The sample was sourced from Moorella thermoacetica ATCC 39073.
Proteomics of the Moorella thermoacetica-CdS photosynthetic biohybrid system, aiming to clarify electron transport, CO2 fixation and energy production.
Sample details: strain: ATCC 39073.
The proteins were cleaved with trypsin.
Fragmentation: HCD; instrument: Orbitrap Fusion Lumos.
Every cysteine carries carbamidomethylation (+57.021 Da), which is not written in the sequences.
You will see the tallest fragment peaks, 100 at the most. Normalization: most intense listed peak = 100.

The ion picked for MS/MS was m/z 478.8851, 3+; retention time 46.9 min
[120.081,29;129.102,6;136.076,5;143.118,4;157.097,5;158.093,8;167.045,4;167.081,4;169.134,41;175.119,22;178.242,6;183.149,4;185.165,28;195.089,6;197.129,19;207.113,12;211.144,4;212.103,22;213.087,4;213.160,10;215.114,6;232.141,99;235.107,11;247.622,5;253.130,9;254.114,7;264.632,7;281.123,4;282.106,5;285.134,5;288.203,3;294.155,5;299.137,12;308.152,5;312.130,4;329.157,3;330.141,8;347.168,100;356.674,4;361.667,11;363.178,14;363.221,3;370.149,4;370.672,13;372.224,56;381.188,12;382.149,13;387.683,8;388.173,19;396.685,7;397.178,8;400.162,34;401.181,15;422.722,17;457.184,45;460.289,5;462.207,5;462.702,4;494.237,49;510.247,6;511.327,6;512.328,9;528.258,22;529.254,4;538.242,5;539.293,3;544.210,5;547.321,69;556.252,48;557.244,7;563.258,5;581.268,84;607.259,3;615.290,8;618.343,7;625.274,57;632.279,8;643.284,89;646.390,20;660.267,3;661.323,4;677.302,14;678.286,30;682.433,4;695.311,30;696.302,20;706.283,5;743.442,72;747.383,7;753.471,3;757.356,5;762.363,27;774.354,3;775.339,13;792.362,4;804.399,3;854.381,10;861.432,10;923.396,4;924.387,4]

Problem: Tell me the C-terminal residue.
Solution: Residue: arginine (R).

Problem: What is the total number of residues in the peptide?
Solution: 13 residues long.

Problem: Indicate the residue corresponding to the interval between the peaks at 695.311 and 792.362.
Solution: A gap of 97.051 fits proline (P), residue mass 97.053.

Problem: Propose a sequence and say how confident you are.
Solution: DFHGVSPNSFDGR
Confidence: 0.99

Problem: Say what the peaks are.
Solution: 175.119: y1; 232.141: y2; 347.168: y3; 494.237: y4; 247.622: y4^2+; 581.268: y5; 695.311: y6; 792.362: y7; 396.685: y7^2+; 400.162: b3; 457.184: b4; 556.252: b5; 643.284: b6; 370.672: b7^2+; 854.381: b8; 158.093: y1-17; 215.114: y2-17; 329.157: y3-18; 330.141: y3-17; 563.258: y5-18; 677.302: y6-18; 678.286: y6-17; 774.354: y7-18; 775.339: y7-17; 387.683: y7-18^2+; 388.173: y7-17^2+; 382.149: b3-18; 538.242: b5-18; 625.274: b6-18; 361.667: b7-18^2+; 923.396: b9-18; 924.387: b9-17; 462.207: b9-18^2+; 235.107: a2; 528.258: a5; 615.290: a6; 129.102: int GV-28; 157.097: int GV; 195.089: int HG; 212.103: int PN; 281.123: int SPN-18; 285.134: int FH; 294.155: int HGV; 299.137: int SPN; 381.188: int HGVS; 120.081: F immonium
Probable second peptide in the scan: VLPVSALTR/2 at m/z 478.30, with 213.160: b2; 460.289: y4; 547.321: y5; 646.390: y6; 743.442: y7